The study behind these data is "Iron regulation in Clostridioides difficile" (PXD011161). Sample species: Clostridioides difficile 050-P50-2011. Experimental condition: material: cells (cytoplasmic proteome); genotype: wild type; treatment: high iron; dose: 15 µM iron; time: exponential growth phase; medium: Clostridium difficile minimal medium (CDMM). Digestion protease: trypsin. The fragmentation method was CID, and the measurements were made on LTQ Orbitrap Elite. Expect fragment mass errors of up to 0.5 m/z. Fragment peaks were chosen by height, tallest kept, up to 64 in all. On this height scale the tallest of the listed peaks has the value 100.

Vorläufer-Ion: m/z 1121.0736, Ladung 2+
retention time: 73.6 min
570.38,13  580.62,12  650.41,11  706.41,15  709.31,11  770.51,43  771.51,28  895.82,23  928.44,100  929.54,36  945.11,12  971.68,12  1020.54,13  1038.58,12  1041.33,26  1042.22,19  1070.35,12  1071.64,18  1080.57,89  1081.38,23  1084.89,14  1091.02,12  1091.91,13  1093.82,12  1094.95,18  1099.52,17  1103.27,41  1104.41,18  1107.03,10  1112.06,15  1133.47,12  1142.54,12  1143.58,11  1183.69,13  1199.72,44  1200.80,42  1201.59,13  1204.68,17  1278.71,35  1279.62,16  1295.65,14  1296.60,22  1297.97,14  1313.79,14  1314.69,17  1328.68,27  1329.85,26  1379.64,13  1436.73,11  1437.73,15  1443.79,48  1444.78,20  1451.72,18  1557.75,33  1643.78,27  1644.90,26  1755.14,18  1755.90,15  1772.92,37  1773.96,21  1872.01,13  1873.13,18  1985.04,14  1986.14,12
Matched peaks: y6 770.51, y8 +SA 928.44, y10 +TI 1142.54, y11 +G 1199.72, y12 +E 1328.68, y13 +D 1443.79, y15 +SL 1643.78, y16 +E 1772.92, y17 +V 1872.01, y18 +I 1985.04, b10 1099.52, b12 +TI 1313.79, b11-NH3 1183.69, b12-H2O 1295.65, b12-NH3 1296.60, y4 or a5 570.38, p-H2O^2 1112.06, y8 M+1 929.54, y11 M+1 1200.80, y12 M+1 1329.85, y13 M+1 1444.78, y15 M+1 1644.90, y16 M+1 1773.96, y17 M+1 1873.13, y18 M+1 1986.14
Ranking:
* QQIVESLDEGTISASIYM(+15.99)LK: 99%
Theoretical neutral mass: 2240.1246 Da | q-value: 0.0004 | Precursor neutral mass: 2240.133 Da